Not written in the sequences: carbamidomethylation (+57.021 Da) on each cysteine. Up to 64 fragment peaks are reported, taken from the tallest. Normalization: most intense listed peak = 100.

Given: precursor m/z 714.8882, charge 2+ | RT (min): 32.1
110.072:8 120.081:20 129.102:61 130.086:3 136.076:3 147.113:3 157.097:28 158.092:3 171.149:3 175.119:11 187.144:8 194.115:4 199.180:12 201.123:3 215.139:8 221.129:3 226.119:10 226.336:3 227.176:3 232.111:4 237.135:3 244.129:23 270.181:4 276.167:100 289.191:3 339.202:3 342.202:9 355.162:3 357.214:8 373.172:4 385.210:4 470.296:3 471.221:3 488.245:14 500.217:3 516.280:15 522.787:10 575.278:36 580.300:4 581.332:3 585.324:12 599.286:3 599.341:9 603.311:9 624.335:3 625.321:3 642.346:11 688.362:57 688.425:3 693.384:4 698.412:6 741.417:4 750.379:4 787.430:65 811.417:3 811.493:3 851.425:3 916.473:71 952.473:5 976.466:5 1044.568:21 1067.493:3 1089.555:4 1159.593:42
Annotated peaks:
129.102: a1
157.097: b1
158.092: y1-NH3
175.119: y1
201.123: int IS
244.129: int DK
270.181: b2
276.167: y2
342.202: int EVI
355.162: int DKE-H2O
357.214: a3
373.172: int DKE
385.210: b3
470.296: int KEVI
471.221: y4-NH3
488.245: y4
522.787: y9(2+)
575.278: y5
580.300: y10(2+)
624.335: b5-H2O
625.321: b5-NH3
642.346: b5
688.362: y6
741.417: b6
787.430: y7
916.473: y8
1044.568: y9
1159.593: y10
Top candidate: [+43.0058]-LIDKEVISPDTR
Certainty: 90%
Could also be: none close
PTMs: carbamylation on the N-terminus
Error: -0.1 ppm
Explained intensity: 75%
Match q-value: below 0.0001
Source protein: NADH-cytochrome b5 reductase 3 (Cyb5r3, Q9DCN2)
Location: 47-58
Organism: Mus musculus
Precursor neutral mass: 1427.762 Da

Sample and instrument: The analysed material came from Mus musculus. Conditions of this sample: strain: NIH3T3; material: cell lysate; extract: biotinylated 20(S)-hydroxycholesterol probe pulldown. Enzyme: trypsin. For these spectra the fragmentation method was HCD.